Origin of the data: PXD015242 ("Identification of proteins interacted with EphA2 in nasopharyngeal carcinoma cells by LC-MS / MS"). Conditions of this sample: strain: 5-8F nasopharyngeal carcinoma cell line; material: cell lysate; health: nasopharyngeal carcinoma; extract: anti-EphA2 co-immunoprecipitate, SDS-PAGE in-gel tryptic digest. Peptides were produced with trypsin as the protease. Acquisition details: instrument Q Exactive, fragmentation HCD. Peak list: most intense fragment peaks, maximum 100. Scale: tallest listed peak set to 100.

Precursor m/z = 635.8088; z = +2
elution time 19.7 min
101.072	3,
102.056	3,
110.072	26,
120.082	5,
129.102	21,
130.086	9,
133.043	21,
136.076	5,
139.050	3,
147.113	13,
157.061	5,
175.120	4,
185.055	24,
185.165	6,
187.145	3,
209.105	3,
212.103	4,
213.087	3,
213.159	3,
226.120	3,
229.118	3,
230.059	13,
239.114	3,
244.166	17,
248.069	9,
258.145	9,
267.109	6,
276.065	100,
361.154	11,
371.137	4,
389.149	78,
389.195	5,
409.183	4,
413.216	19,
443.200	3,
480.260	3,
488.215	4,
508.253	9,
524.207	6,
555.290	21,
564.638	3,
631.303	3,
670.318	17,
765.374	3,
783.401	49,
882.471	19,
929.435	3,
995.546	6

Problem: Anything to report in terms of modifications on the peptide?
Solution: Yes. Modification entry: carbamidomethylation on C1.

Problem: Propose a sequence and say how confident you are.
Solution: C[+57.0215]DLVLDAAHEK - confident, 99%

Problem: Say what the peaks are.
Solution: y1 (147.11), y3 (413.22), y5 (555.29), y6 (670.32), y7 (783.40), y8 (882.47), y9 (995.55), b2 (276.07), b3 (389.15), b4 (488.22), y1-H2O (129.10), y1-NH3 (130.09), y2-H2O (258.15), b3-H2O (371.14), a1 (133.04), a2 (248.07), a3 (361.15), int(LV-CO) (185.17), int(AH) (209.11), int(LV) (213.16), int(DL) (229.12), int(HE-CO) (239.11), int(HE) (267.11), int(AAHE) (409.18), immonium E (102.06), immonium H (110.07)

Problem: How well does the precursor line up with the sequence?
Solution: We calculate m/z 635.8084, so the error is +0.6 ppm.

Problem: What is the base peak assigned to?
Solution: That's b2 at m/z 276.065, in other words the first 2 residues (CD), charge 1+.